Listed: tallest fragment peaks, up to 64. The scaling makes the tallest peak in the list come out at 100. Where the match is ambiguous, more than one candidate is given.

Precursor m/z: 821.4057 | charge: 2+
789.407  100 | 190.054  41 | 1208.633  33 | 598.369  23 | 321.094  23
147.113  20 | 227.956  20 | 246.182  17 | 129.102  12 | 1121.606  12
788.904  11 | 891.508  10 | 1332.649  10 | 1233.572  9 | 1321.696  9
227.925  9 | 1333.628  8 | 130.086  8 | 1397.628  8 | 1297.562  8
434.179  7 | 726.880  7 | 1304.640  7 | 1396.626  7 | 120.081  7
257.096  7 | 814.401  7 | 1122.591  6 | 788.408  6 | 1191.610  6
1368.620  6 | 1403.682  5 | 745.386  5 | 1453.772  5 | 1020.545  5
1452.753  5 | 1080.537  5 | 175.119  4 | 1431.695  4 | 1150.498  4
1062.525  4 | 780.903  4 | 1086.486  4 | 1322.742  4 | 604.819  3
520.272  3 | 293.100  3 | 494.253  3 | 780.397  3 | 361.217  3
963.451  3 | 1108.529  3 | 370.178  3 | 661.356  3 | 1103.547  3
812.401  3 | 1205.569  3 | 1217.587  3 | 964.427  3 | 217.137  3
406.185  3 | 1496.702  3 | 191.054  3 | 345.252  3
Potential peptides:
1. [+42.0106]-M[+15.9949]MLSTEGREGFVVK: 99%
Mods: acetylation on the N-terminus and oxidation on M1
Chemical formula: C70H116N18O23S2
Calculated monoisotopic mass: 1640.7902 Da
Precursor error: +4.0 ppm
Intensity explained: 65%
Bonds covered: 11 of 13
Measured neutral mass: 1640.797 Da
Residues whose order the peaks leave open: G7-R8, E9-G10
Peak labels: {"789.41": "prec-CH4SO++", "190.05": "b1+", "1208.63": "y11+", "321.09": "b2+", "147.11": "y1+", "246.18": "y2+", "129.10": "y1-H2O+", "1121.61": "y10+", "891.51": "y8+", "130.09": "y1-NH3+", "1397.63": "b12+ isotope", "1297.56": "b11+", "434.18": "b3+", "726.88": "y13++", "1396.63": "b12+", "120.08": "imm F", "257.10": "b2-CH4SO+", "1191.61": "y11-NH3+", "1020.55": "y9+", "1452.75": "y13+", "1431.70": "b13-CH4SO+", "1150.50": "b10+", "1086.49": "b10-CH4SO+", "604.82": "y11++", "293.10": "a2+", "370.18": "b3-CH4SO+", "661.36": "y12++", "812.40": "prec-H2O++", "964.43": "b8+", "406.19": "a3+", "345.25": "y3+"}

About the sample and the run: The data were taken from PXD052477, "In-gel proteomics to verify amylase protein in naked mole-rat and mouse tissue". Species in the dataset: Mus musculus and Heterocephalus glaber. The sample: extract: in-gel tryptic digest. Protease for the digest: trypsin. Fragmentation was carried out by HCD, with Orbitrap Exploris 480 as the instrument.